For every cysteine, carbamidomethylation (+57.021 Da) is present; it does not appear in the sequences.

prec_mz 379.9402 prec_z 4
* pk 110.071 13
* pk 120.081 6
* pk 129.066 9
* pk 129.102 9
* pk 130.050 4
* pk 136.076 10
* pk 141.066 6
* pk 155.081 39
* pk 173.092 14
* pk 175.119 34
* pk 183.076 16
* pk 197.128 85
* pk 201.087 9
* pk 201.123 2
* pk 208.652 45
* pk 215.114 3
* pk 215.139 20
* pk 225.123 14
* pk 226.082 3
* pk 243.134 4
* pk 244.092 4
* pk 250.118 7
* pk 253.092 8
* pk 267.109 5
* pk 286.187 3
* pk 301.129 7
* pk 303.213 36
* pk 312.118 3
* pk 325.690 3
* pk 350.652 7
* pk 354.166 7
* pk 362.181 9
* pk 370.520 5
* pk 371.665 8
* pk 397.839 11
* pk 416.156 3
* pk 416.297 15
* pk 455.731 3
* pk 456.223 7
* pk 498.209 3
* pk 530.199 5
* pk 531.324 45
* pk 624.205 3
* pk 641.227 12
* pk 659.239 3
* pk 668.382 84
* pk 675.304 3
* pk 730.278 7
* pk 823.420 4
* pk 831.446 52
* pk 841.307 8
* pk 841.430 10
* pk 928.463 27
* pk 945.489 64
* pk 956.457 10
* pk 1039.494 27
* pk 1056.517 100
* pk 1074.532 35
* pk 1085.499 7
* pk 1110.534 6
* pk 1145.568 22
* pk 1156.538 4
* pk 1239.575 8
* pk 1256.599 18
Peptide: ELEAENYHDIKR
How sure: confident, 99%
Modified residues: none; Formula: C65H101N19O23; Calculated monoisotopic mass: 1515.7318 Da; Intensity explained: 68%; Bond coverage: 10 of 11; From protein: Spectrin beta chain, non-erythrocytic 1 (SPTBN1, Q01082); Residues: 487-498; Species: Homo sapiens; Precursor neutral mass: 1515.732 Da; Order not shown by the fragments: E1-L2
Ion assignments:
* pk 110.071 13 [H immonium]
* pk 120.081 6 [?]
* pk 129.066 9 [?]
* pk 129.102 9 [?]
* pk 130.050 4 [?]
* pk 136.076 10 [Y immonium]
* pk 141.066 6 [?]
* pk 155.081 39 [?]
* pk 173.092 14 [internal-EA-28]
* pk 175.119 34 [y1]
* pk 183.076 16 [internal-EA-18]
* pk 197.128 85 [?]
* pk 201.087 9 [internal-EA]
* pk 201.123 2 [?]
* pk 208.652 45 [y3^2]
* pk 215.114 3 [?]
* pk 215.139 20 [a2]
* pk 225.123 14 [b2-18]
* pk 226.082 3 [internal-EN-18]
* pk 243.134 4 [b2]
* pk 244.092 4 [internal-EN]
* pk 250.118 7 [?]
* pk 253.092 8 [internal-HD]
* pk 267.109 5 [?]
* pk 286.187 3 [y2-17]
* pk 301.129 7 [internal-YH]
* pk 303.213 36 [y2]
* pk 312.118 3 [?]
* pk 325.690 3 [y5-18^2]
* pk 350.652 7 [?]
* pk 354.166 7 [b3-18]
* pk 362.181 9 [?]
* pk 370.520 5 [?]
* pk 371.665 8 [?]
* pk 397.839 11 [?]
* pk 416.156 3 [internal-YHD]
* pk 416.297 15 [y3]
* pk 455.731 3 [?]
* pk 456.223 7 [?]
* pk 498.209 3 [?]
* pk 530.199 5 [internal-NYHD]
* pk 531.324 45 [y4]
* pk 624.205 3 [?]
* pk 641.227 12 [?]
* pk 659.239 3 [?]
* pk 668.382 84 [y5]
* pk 675.304 3 [?]
* pk 730.278 7 [?]
* pk 823.420 4 [?]
* pk 831.446 52 [y6]
* pk 841.307 8 [?]
* pk 841.430 10 [?]
* pk 928.463 27 [y7-17]
* pk 945.489 64 [y7]
* pk 956.457 10 [?]
* pk 1039.494 27 [?]
* pk 1056.517 100 [y8-18]
* pk 1074.532 35 [y8]
* pk 1085.499 7 [?]
* pk 1110.534 6 [?]
* pk 1145.568 22 [y9]
* pk 1156.538 4 [?]
* pk 1239.575 8 [?]
* pk 1256.599 18 [y10-18]

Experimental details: The biological material was derived from Homo sapiens. Affinity purification-mass spectrometry of Twin-Strep-tagged PD-1 expressed in Jurkat T cells to define the PD-1 interactome after contact with Raji B cells, with or without PD-L1 and the superantigen SEE. Cells were lysed before or 2 and 5 min after contact, with untagged PD-1 Jurkat cells as specificity controls, in three biological replicates. The runs here are peak lists from data-dependent runs used for spectral library building. Sample details: strain: Jurkat T cells with Raji B cells; material: cell lysate; extract: Strep-Tactin affinity purification of PD-1 complexes. Proteins were proteolysed with trypsin. The spectra were recorded on Orbitrap Fusion Lumos. The peak lists were processed by MaxQuant, which moves fragments of known charge to their 1+ m/z.